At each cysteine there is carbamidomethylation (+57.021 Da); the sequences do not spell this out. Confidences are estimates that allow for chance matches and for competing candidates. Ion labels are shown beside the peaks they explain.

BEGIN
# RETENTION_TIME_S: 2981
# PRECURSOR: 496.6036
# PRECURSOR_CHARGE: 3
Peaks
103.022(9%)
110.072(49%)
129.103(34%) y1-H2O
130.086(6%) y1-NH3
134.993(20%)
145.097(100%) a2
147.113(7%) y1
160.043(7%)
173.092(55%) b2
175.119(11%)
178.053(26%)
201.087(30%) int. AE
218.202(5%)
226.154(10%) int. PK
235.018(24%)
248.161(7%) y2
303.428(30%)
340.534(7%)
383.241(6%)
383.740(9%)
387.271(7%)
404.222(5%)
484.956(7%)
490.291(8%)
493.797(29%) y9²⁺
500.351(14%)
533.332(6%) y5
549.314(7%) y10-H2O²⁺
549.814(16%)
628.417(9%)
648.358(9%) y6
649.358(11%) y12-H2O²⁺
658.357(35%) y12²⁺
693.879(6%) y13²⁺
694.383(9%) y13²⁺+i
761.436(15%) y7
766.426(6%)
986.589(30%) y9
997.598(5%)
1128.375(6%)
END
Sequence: TAAEEPKLDLATTK
Confidence in the match: 99%
Chemical formula: C64H110N16O24; Calculated monoisotopic mass: 1486.7879 Da; Mass error: +0.7 ppm; Explained intensity: 59%; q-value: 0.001; Protein's organism: Drosophila virilis

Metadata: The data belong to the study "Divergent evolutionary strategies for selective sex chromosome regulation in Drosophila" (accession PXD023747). The origin of the sample is Drosophila virilis. Sample details: treatment: FLAG-only control pull-down; extract: anti-FLAG affinity purification, on-bead tryptic digest. Digestion was done with trypsin. The peptide ions were fragmented by HCD; the mass spectrometer was Q Exactive HF.